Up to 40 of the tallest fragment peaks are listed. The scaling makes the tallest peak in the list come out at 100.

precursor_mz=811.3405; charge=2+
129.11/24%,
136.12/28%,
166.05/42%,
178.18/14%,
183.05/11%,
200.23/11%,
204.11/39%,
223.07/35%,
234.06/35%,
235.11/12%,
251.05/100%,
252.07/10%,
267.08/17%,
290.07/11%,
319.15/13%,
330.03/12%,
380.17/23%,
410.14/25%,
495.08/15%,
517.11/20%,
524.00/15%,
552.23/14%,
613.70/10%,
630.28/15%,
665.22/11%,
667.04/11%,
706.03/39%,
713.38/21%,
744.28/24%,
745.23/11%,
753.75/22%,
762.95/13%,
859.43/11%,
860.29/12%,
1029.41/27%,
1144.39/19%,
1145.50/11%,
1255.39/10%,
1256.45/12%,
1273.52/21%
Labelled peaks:
y2	204.11
y3	319.15
b2	251.05
b3	380.17
b4	495.08
b5	552.23
b6	665.22
y1-H2O	129.11
y5-H3PO4	517.11
y6-H3PO4	630.28
y7-H3PO4	744.28
y8-H3PO4	859.43
y10-H3PO4	1029.41
y11-H3PO4	1144.39
y12-H3PO4	1273.52
y13-H3PO4++	706.03
a2	223.07
y7-H3PO4 isotope	745.23
y11-H3PO4 isotope	1145.50
Putative peptide: LHEDGIDNLS[+79.9663]EDGK (confidence 99%)
Modified residues: phosphorylation on S10 | Formula: C63H101N18O30P | Monoisotopic mass: 1620.6669 Da | Mass error: -0.3 ppm | Share of listed intensity explained: 57% | Bonds covered: 7 of 13 | Species: Mus musculus | Observed mass: 1620.666 Da | Residues the ladder does not order: L1-H2, D7-E11, G13-K14

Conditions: Sample source (organism): Mus musculus. Sample conditions: material: endothelial cells; extract: phosphopeptide enrichment, TiO2. Data were collected on Orbitrap Fusion Lumos. Expect fragment mass errors of up to 0.5 m/z.